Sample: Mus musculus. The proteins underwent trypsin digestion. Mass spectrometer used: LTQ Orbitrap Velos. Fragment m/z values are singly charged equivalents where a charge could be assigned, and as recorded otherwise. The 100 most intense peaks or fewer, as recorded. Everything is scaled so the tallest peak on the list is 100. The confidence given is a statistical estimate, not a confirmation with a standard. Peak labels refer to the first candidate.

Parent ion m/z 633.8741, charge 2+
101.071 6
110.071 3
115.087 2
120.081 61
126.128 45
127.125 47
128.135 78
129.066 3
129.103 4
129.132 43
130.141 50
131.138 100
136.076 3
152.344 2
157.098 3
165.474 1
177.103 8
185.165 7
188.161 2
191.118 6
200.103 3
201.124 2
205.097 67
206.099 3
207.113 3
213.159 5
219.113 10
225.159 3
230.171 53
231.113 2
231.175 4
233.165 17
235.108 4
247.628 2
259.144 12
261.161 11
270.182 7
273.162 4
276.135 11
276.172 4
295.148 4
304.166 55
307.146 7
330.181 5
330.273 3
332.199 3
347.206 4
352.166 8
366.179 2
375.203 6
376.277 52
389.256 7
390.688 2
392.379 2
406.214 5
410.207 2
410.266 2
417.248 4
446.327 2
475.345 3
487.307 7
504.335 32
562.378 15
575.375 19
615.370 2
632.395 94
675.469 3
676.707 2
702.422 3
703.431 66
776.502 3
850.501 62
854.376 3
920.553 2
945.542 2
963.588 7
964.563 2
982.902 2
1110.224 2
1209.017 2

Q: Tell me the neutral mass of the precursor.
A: 1265.734 Da, which is the difference m/z − 1.00728 multiplied by 2.

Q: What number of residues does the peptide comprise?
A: Number of residues: 10.

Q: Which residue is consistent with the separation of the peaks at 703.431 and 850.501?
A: Measured gap 147.070 versus residue mass 147.068: a match to phenylalanine (F).

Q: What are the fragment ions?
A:
y1 376.277
y2 504.335
y3 575.375
y5 703.431
y6 850.501
y7 963.588
b2 205.097
b3 304.166
b4 417.248
y2-NH3 487.307
y4-NH3 615.370
a2 177.103
a3 276.172
a4 389.256
internal AG 129.066
internal GV-CO 129.103
internal GV 157.098
internal VI-CO 185.165
internal FA-CO 191.118
internal AQ 200.103
internal VI 213.159
internal FA 219.113
internal IF-CO 233.165
internal IF 261.161
internal GVI 270.182
internal FAG 276.135
internal IFA 332.199
immonium Q 101.071
immonium F 120.081
cleaved tag 230.171
tag reporter 126.128
tag reporter 127.125
tag reporter 128.135
tag reporter 129.132
tag reporter 130.141
tag reporter 131.138
b2 iso1 206.099
cleaved tag iso1 231.175

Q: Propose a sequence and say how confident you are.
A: FGVIFAGAQK(tmt)
Conf.: confident, 99%

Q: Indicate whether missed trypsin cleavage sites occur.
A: No, none.

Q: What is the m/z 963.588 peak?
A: mz=963.588; ion=y7; description=the last 7 residues (IFAGAQK), charge 1+